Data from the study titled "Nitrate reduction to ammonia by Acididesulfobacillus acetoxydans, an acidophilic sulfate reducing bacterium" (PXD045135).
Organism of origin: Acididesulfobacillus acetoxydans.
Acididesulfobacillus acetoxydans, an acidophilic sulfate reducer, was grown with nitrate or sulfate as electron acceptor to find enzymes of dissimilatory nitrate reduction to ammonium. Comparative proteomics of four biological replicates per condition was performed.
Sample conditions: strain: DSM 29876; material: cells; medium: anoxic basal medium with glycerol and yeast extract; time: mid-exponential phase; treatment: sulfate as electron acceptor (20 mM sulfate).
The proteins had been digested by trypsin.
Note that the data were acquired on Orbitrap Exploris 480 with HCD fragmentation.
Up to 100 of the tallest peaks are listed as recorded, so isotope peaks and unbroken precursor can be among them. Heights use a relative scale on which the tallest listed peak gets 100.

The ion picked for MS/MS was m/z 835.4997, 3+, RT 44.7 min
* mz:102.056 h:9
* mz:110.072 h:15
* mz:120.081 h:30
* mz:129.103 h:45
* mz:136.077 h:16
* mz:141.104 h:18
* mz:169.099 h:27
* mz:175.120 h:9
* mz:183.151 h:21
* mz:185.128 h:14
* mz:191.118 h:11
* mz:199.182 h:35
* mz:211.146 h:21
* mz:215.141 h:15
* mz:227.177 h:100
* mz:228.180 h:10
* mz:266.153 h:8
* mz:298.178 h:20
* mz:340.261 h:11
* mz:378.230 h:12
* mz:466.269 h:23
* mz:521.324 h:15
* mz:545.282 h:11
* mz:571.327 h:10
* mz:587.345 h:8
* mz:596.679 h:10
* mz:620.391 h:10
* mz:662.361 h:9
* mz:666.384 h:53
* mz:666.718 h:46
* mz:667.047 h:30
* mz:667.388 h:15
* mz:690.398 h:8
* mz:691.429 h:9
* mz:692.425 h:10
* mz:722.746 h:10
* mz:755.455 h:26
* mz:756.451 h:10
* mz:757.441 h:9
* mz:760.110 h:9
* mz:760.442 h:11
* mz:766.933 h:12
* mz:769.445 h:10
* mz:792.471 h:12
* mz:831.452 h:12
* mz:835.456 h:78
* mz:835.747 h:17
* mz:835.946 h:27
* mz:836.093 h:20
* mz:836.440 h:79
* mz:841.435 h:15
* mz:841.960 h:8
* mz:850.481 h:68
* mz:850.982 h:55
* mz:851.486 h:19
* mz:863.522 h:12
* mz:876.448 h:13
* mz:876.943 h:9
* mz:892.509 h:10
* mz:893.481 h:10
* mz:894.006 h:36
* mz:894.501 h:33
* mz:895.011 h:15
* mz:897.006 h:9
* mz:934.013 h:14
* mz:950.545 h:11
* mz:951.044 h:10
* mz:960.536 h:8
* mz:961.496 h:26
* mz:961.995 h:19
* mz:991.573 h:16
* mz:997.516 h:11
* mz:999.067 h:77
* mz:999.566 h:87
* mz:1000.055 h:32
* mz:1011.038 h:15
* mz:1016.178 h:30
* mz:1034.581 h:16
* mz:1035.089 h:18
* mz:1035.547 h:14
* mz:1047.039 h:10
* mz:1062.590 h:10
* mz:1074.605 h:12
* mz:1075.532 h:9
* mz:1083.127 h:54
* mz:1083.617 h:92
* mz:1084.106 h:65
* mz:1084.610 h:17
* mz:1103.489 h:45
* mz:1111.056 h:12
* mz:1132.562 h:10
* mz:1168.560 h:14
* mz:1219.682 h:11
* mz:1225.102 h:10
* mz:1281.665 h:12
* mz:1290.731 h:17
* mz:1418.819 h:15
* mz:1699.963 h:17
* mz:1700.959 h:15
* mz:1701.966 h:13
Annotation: 120.081 -> immonium F; 141.104 -> int(PA-CO); 169.099 -> int(PA); 175.120 -> y1; 183.151 -> int(IP-CO); 185.128 -> int(AL); 199.182 -> a2; 211.146 -> int(IP); 227.177 -> b2; 228.180 -> b2 isotope; 266.153 -> int(PAP); 298.178 -> int(PLS); 340.261 -> b3; 466.269 -> int(PAPLS); 521.324 -> y4; 620.391 -> y5; 691.429 -> y6; 757.441 -> y14-H2O 2+; 760.110 -> y22 3+; 760.442 -> y22 3+ isotope; 792.471 -> y7; 841.960 -> y16-NH3 2+; 850.481 -> y16 2+; 850.982 -> y16 2+ isotope; 851.486 -> y16 2+ 2nd isotope; 863.522 -> y8; 894.006 -> y17 2+; 894.501 -> y17 2+ isotope; 950.545 -> y18 2+; 951.044 -> y18 2+ isotope; 991.573 -> y9; 999.067 -> y19 2+; 999.566 -> y19 2+ isotope; 1034.581 -> y20 2+; 1035.089 -> y20 2+ isotope; 1074.605 -> y21-NH3 2+; 1083.127 -> y21 2+; 1219.682 -> y11; 1290.731 -> y12; 1699.963 -> y16; 1700.959 -> y16 isotope; 1701.966 -> y16 2nd isotope
Top hit: LLIPAPLSPALQADLQATAVKAFR
ID confidence: firm
Modifications: none; Molecular formula: C116H194N30O31; Calculated mass: 2503.4526 Da; Share of listed intensity explained: 46%; Bonds covered: 16 of 23; Source protein: D-alanine--D-alanine ligase (ddl, A0A8S0VXI6); Position in protein: 276-299; Organism: Acididesulfobacillus acetoxydans; Observed mass: 2503.477 Da